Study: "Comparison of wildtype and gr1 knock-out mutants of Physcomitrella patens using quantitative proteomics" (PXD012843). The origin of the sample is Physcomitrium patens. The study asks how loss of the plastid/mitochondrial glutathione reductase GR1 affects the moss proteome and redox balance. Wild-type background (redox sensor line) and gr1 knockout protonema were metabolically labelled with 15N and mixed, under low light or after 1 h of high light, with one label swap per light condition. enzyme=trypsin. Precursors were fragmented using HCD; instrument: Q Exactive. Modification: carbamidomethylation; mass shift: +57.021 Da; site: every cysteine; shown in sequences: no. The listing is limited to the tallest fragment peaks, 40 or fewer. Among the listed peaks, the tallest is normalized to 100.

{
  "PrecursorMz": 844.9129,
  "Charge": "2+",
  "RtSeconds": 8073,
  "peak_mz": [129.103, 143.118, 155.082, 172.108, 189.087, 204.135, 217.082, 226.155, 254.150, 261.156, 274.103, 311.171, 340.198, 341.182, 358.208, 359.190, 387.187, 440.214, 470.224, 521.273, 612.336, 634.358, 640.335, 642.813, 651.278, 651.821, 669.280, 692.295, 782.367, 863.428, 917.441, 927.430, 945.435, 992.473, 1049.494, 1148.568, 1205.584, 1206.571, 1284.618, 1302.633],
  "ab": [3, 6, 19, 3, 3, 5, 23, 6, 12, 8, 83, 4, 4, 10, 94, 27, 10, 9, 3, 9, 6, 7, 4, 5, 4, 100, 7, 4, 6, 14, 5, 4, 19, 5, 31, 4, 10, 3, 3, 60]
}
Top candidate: TN[+0.9840]GLPGVGEGGDLYPGGK
Conf.: 98%
Chemical formula: C73H113N19O27
Precursor mass error: +3.5 ppm
Share of listed intensity explained: 89%
Bond coverage: 13 of 17
Protein: Chlorophyll a-b binding protein, chloroplastic (LOC112296073, A0A2K1IZ77)
Species: Physcomitrium patens
Order not shown by the fragments: T1-N2, G10-D12, G17-K18
What each peak is: 204.135 y(2) +GK, 261.156 y(3) +G, 358.208 y(4) +P, 521.273 y(5) +Y, 634.358 y(6) +L, 863.428 y(9) +GGD, 992.473 y(10) +E, 1049.494 y(11) +G, 1148.568 y(12) +V, 1205.584 y(13) +G, 1302.633 y(14) +P, 651.821 y(14)++, 217.082 b(2) +TN[+0.9840], 274.103 b(3) +G, 387.187 b(4) +L, 640.335 b(7) +PGV, 129.103 y(1)-H2O, 340.198 y(4)-H2O, 341.182 y(4)-NH3, 1284.618 y(14)-H2O, 642.813 y(14)-H2O++, 189.087 a(2), 359.190 a(4), 612.336 a(7), 155.082 internal PG, 254.150 internal PGV, 311.171 internal PGVG, 440.214 internal PGVGE